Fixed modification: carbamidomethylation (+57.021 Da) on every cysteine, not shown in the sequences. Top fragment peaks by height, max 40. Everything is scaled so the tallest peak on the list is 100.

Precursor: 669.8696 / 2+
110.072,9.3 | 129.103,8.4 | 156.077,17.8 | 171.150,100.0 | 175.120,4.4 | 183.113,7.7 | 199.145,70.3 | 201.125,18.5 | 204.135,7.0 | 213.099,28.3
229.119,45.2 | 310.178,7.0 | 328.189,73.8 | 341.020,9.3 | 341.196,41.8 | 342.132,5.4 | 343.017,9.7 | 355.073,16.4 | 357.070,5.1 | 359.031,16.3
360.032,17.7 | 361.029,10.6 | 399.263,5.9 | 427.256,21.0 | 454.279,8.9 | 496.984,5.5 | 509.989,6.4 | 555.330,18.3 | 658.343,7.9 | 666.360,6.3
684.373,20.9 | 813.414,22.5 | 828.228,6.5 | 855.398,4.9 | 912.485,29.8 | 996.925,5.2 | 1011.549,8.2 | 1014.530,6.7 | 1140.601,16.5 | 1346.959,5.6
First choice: VVEVVEETIKGH
Reliability: high
PTMs: none
Mass error: +4.2 ppm
Bond coverage: 10 of 11
Protein match: Threonylcarbamoyladenosine tRNA methylthiotransferase (CDKAL1, Q5VV42)
Residues: 163-174
Measured neutral mass: 1337.725 Da
Peaks accounted for:
imm H	110.07
y1	156.08
a2	171.15
b2	199.15
int VE-CO	201.13
y2	213.10
int VE	229.12
b3-H2O	310.18
b3	328.19
y3	341.20
a4	399.26
b4	427.26
y4	454.28
y5	555.33
y6-H2O	666.36
y6	684.37
y7	813.41
y8	912.49
y9	1011.55
y10	1140.60

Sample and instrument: The sample is from Homo sapiens. Fragmentation type: HCD.